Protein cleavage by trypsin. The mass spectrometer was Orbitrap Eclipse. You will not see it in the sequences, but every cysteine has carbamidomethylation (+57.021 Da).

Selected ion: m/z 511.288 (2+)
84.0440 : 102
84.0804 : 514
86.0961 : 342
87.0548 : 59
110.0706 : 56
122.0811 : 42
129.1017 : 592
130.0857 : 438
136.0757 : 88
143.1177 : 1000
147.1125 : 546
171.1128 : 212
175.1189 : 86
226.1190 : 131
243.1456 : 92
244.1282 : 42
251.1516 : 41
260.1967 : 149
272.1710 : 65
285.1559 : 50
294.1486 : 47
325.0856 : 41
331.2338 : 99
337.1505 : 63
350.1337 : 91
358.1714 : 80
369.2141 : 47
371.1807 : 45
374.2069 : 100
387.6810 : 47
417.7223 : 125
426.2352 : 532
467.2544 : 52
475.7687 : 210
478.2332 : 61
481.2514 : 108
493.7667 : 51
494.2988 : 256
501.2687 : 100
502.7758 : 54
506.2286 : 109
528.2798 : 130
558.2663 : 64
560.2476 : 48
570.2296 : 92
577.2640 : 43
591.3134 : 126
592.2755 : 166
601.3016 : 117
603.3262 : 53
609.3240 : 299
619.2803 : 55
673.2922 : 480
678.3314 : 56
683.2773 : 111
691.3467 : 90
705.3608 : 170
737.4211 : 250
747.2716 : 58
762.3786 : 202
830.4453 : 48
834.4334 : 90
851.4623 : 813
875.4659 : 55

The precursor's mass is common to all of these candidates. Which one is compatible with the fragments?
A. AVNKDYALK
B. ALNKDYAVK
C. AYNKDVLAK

The peptide is AVNKDYALK (A). Ion matches (b and y): 16 for A, 4 for B and 6 for C.

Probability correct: 99%
Peak identities: 84.0804 -> immonium K-NH3; 86.0961 -> immonium L/I; 87.0548 -> immonium N; 129.1017 -> y1-H2O; 130.0857 -> y1-NH3; 136.0757 -> immonium Y; 143.1177 -> a2; 147.1125 -> y1; 171.1128 -> b2; 243.1456 -> int. NK; 244.1282 -> int. KD; 260.1967 -> y2; 285.1559 -> b3; 331.2338 -> y3; 350.1337 -> int. DYA; 358.1714 -> int. NKD; 369.2141 -> y6++; 417.7223 -> y7-NH3++; 426.2352 -> y7++; 467.2544 -> y8-NH3++; 475.7687 -> y8++; 478.2332 -> int. KDYA; 494.2988 -> y4; 502.7758 -> p-NH3++; 528.2798 -> b5; 591.3134 -> y5-H2O; 609.3240 -> y5; 691.3467 -> b6; 737.4211 -> y6; 762.3786 -> b7; 834.4334 -> y7-NH3; 851.4623 -> y7; 875.4659 -> b8